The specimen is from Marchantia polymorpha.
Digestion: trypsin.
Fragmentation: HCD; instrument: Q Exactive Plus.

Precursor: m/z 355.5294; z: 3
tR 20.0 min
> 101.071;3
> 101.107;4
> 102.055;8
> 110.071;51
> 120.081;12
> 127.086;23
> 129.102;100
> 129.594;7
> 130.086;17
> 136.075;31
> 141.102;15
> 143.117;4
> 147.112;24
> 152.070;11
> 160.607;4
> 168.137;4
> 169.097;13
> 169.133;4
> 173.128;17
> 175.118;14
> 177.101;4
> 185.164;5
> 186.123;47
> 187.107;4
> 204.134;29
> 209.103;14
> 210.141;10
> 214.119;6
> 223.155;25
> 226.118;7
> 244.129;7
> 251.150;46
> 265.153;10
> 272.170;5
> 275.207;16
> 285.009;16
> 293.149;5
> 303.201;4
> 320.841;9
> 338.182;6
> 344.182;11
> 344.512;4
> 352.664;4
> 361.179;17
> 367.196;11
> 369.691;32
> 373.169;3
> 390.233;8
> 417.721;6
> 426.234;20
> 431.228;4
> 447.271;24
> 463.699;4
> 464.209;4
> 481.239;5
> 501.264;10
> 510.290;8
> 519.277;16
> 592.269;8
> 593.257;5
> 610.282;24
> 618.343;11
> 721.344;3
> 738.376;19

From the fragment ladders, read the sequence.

Precursor m/z = 355.5294, charge = 3+, neutral mass = 1063.566 Da.

Beginning at water plus a proton (19.018), read the y ions from the C-terminus:
y1 147.112: +128.094 = K
y2 204.134: +57.022 = G
y3 367.196: +163.062 = Y
y4 481.239: +114.043 = N
y5 610.282: +129.043 = E
y6 738.376: +128.094 = K
From the final y ion to the whole peptide (MH+): 326.20 = a gap, left open

What the steps support is {326.20}KENYGK; they leave the rest open.

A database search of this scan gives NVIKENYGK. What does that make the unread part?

NVI accounts for the 326.20 gap (calc. 326.195).
The whole peptide comes to 1063.566 Da, against 1063.566 measured.

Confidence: high, 99%
Peak assignments: 101.11 imm. K; 102.06 imm. E; 129.10 y1-H2O; 130.09 y1-NH3; 136.08 imm. Y; 147.11 y1; 186.12 a2; 187.11 y2-NH3; 204.13 y2; 214.12 b2; 361.18 y6-NH3++; 367.20 y3; 369.69 y6++; 417.72 y7-NH3++; 426.23 y7++; 431.23 b7++; 464.21 y4-NH3; 481.24 y4; 592.27 y5-H2O; 593.26 y5-NH3; 610.28 y5; 721.34 y6-NH3; 738.38 y6